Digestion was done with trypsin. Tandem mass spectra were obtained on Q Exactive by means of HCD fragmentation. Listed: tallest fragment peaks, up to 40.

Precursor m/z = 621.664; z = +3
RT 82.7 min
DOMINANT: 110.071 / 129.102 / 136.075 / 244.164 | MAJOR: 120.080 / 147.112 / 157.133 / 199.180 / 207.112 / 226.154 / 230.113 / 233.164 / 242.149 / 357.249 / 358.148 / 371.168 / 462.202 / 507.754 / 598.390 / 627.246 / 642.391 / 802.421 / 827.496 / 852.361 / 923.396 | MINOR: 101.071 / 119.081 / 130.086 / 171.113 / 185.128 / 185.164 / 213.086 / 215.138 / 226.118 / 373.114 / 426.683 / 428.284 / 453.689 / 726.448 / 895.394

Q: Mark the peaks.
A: {"147.112": "y1 +K", "244.164": "y2 +P", "357.249": "y3 +L", "428.284": "y4 +A", "598.390": "y6 +GI", "726.448": "y7 +Q", "827.496": "y8 +T", "358.148": "b3 +YGH", "627.246": "b6 +PDG", "852.361": "b8 +PQ", "426.683": "b8²⁺", "923.396": "b9 +A", "462.202": "b9²⁺", "129.102": "y1-H2O", "130.086": "y1-NH3", "226.154": "y2-H2O", "453.689": "b9-NH3²⁺", "157.133": "int. AI-CO", "171.113": "int. GI", "185.128": "int. AI", "213.086": "int. PD", "215.138": "int. IT", "226.118": "int. PQ", "230.113": "int. TQ", "242.149": "int. GIA", "101.071": "immonium Q", "110.071": "immonium H", "136.075": "immonium Y"}

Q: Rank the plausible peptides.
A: YGHPDGPQAITQGIALPK, probability 99%

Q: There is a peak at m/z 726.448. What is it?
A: The peak at m/z 726.448 is y7: the last 7 residues (QGIALPK), charge 1+.

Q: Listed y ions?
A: y1, y2, y3, y4, y6, y7 and y8.